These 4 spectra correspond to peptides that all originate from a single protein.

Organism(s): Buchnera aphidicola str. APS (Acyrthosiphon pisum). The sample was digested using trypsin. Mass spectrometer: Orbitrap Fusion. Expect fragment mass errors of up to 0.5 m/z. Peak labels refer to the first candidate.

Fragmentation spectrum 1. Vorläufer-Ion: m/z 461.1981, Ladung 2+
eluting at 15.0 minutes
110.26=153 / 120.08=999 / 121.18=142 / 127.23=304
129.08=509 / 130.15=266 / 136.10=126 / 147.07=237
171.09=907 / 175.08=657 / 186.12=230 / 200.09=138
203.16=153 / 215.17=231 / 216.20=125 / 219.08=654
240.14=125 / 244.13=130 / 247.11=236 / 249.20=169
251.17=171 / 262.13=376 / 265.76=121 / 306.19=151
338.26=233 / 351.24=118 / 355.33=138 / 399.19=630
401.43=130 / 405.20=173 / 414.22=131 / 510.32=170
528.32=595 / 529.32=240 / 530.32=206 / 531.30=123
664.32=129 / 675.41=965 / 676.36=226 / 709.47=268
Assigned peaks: 175.08: y1 +R; 262.13: y2 +S; 399.19: y3 +H; 528.32: y4 +E; 675.41: y5 +F; 338.26: y5 2+; 247.11: b2 +DM; 244.13: y2-H2O; 219.08: a2; 120.08: F immonium; 529.32: y4 13C; 676.36: y5 13C
Match: DMFEHSR
Conf.: high, 99%

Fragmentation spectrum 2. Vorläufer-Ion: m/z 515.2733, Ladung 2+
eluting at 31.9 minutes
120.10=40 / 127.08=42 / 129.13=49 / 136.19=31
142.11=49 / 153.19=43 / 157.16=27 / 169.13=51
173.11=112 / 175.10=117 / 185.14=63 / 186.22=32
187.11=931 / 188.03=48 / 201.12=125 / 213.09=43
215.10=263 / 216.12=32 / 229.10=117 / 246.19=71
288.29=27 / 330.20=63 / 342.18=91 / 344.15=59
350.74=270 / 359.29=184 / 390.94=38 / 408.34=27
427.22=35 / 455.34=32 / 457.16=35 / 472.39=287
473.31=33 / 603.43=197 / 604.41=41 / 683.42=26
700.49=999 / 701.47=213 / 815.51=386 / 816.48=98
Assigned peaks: 175.10: y1 +R; 246.19: y2 +A; 359.29: y3 +I; 472.39: y4 +I; 603.43: y5 +M; 700.49: y6 +P; 350.74: y6 2+; 815.51: y7 +D; 408.34: y7 2+; 215.10: b2 +DV; 330.20: b3 +D; 427.22: b4 +P; 157.16: y1-H2O; 229.10: y2-NH3; 342.18: y3-NH3; 455.34: y4-NH3; 683.42: y6-NH3; 187.11: a2; 473.31: y4 13C; 604.41: y5 13C; 701.47: y6 13C; 816.48: y7 13C
Match: DVDPMIIAR
Conf.: high, 99%

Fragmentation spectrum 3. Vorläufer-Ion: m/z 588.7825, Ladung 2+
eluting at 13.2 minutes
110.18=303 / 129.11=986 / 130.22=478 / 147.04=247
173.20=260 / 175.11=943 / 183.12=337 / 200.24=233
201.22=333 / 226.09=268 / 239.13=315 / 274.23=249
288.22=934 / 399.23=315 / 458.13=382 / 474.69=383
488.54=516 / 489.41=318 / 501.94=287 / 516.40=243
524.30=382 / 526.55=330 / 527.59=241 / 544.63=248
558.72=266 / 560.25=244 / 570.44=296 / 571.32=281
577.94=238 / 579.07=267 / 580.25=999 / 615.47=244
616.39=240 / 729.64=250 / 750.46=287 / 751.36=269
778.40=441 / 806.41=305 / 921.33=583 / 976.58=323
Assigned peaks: 175.11: y1 +R; 399.23: y3 +HS; 806.41: y6 +MFE; 921.33: y7 +D; 778.40: b6; 501.94: b8 2+ +HS; 239.13: b2-NH3; 580.25: precursor-H2O 2+; 110.18: H immonium
Match: VRDMFEHSR
Conf.: high, 99%

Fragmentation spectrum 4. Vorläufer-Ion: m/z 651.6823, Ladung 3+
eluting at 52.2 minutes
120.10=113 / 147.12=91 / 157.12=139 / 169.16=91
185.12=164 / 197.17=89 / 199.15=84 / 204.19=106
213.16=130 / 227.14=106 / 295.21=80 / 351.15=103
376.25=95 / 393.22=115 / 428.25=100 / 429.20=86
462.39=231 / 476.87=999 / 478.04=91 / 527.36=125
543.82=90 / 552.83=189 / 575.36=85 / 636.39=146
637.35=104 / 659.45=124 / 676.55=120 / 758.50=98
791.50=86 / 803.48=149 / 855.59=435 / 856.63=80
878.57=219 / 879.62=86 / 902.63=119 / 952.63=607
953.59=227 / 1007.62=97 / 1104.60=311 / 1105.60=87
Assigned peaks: 462.39: y4; 575.36: y5 +L; 676.55: y6 +T; 791.50: y7 +D; 878.57: y8 +S; 1007.62: y9 +E; 1104.60: y10 +P; 552.83: y10 2+; 185.12: b2 +AL; 295.21: b6 2+; 659.45: y6-NH3; 157.12: y1-H2O or a2; 120.10: F immonium; 879.62: y8 13C; 1105.60: y10 13C
Match: ALGVTFFLPESDTLSISR
Conf.: high, 99%

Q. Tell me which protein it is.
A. ATP-dependent zinc metalloprotease FtsH (ftsH, P57462).

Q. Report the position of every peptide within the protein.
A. VRDMFEHSR (233-241), DMFEHSR (235-241), DVDPMIIAR (343-351), ALGVTFFLPESDTLSISR (442-459).

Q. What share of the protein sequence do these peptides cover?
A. 6% of the sequence (36 out of 611 residues).